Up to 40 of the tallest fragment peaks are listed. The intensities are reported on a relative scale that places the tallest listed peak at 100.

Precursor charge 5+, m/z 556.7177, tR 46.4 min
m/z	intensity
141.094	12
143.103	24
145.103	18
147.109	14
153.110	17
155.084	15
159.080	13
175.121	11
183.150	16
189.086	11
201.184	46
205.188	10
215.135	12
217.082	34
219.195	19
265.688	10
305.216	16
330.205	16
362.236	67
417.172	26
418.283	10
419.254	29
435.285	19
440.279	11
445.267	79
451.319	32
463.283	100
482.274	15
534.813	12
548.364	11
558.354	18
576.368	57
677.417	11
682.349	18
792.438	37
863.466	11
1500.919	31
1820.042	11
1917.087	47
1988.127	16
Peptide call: [iTRAQ8plex]-GTITDAPGFDPLRDAEVLRK[iTRAQ8plex] [good]
Modified residues: an iTRAQ 8-plex tag on the N-terminus and an iTRAQ 8-plex tag on K20
Precursor error: +1.1 ppm
Intensity explained: 65%
Backbone bonds with an ion: 9 of 19
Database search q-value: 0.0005
From protein: Annexin A11 (ANXA11, P50995)
Taxon: Homo sapiens
Stretches of unproven order: G8-D10, P11-R19
Identified fragments: int(PG) at 155.084, int(TD-CO) at 189.086, int(TD) at 217.082, tag ion at 305.216, b(1) at 362.236, a(2) at 435.285, b(2)-H2O at 445.267, y(1) at 451.319, b(2) at 463.283, int(DPLR) at 482.274, b(3)-H2O at 558.354, b(3) at 576.368, b(4) at 677.417, int(PLRDAE) at 682.349, b(5) at 792.438, y(10) at 1500.919, y(13) at 1820.042, y(14) at 1917.087, y(15) at 1988.127

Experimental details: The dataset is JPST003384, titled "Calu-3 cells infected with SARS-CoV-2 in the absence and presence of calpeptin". Sample origin: Homo sapiens. Sample conditions: strain: Calu-3; material: cells. Digest: trypsin. What were the spectra measured on? TripleTOF 5600.